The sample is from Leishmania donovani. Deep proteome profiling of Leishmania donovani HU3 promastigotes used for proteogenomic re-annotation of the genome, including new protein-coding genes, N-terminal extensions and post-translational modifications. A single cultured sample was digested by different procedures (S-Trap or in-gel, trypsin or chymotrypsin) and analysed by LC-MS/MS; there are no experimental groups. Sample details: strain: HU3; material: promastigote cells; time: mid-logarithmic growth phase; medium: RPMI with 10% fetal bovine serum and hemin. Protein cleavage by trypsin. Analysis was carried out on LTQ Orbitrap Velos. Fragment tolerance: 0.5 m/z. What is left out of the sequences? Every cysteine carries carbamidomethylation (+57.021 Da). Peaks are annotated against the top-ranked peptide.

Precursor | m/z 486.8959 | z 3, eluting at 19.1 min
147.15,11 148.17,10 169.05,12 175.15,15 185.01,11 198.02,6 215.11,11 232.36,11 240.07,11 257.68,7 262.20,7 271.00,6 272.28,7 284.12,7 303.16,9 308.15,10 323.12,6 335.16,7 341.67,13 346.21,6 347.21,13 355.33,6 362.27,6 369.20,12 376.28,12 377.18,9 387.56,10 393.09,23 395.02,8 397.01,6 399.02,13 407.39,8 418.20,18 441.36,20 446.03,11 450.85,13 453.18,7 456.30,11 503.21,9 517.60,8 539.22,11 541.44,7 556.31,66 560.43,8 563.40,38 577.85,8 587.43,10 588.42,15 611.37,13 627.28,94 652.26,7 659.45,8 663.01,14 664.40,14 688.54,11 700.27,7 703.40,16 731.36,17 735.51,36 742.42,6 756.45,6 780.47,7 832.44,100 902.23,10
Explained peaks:
* 147.15 = y1
* 262.20 = y2
* 563.40 = y5
* 664.40 = y6
* 735.51 = y7
* 832.44 = y8
* 556.31 = b4
* 627.28 = b5
Proposed sequence: RM[Oxidation]DHAPATSDVDK (highly likely, 95%)
Modifications: oxidation on M2
Formula: C58H95N19O23S
Calculated mass: 1457.6569 Da
Protein: 40S ribosomal protein S17, putative (CGC20_12800, E9BJZ5)
Residues: 81-93
Protein's organism: Leishmania donovani
Residues the ladder does not order: R1-H4, S9-V11